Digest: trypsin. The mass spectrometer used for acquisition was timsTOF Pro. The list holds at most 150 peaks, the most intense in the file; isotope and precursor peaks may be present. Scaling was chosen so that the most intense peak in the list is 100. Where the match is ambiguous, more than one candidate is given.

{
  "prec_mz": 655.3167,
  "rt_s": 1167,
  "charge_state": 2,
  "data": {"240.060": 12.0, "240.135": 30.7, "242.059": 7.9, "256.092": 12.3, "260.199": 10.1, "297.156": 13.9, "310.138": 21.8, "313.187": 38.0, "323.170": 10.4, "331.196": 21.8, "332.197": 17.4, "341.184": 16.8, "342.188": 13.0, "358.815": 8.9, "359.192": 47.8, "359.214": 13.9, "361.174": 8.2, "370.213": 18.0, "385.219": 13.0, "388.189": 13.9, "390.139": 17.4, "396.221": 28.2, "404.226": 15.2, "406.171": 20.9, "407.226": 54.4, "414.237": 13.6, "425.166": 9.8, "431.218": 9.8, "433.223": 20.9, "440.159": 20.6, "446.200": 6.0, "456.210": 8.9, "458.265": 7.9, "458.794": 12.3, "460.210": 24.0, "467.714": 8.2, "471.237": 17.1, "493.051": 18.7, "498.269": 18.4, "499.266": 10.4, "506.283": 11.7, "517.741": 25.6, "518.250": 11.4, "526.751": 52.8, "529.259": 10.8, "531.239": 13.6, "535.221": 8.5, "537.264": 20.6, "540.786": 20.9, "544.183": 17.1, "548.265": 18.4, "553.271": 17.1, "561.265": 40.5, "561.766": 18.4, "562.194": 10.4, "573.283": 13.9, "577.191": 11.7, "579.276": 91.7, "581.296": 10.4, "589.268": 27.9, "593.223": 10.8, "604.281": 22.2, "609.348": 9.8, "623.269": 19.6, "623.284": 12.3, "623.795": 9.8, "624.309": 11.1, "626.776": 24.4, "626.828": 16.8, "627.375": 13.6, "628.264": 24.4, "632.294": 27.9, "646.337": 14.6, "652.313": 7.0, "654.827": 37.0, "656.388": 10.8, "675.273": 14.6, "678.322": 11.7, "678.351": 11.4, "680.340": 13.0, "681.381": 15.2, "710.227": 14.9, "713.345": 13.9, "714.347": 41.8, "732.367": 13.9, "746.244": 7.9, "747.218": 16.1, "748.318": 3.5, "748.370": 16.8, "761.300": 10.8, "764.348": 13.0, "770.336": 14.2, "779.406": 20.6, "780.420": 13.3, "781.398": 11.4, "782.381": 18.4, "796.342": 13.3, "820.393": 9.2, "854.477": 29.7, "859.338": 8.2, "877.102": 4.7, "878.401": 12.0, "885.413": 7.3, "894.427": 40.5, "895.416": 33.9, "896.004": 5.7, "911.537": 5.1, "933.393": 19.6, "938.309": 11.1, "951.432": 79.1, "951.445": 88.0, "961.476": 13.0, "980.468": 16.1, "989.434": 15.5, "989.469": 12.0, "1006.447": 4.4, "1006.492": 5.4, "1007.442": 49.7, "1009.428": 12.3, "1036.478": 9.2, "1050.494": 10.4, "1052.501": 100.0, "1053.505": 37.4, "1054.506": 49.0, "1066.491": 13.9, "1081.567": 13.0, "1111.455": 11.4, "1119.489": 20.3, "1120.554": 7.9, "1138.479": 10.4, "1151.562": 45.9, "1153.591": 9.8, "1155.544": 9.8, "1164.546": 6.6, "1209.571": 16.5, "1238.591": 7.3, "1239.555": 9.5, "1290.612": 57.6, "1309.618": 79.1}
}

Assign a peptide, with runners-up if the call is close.
1. ASVTGDTVGDPYK | 99%

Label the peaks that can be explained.
- 407.226: y(3)
- 579.276: y(5)
- 678.351: y(6)
- 779.406: y(7)
- 894.427: y(8)
- 951.445: y(9)
- 1052.501: y(10)
- 526.751: y(10)++
- 1151.562: y(11)
- 1238.591: y(12)
- 359.192: b(4)
- 531.239: b(6)
- 632.294: b(7)
- 561.265: y(5)-H2O
- 467.714: y(9)-NH3++
- 517.741: y(10)-H2O++
- 240.135: b(3)-H2O
- 341.184: b(4)-H2O
- 713.345: b(8)-H2O
- 885.413: b(10)-H2O
- 1053.505: y(10) 13C
- 1054.506: y(10) 13C2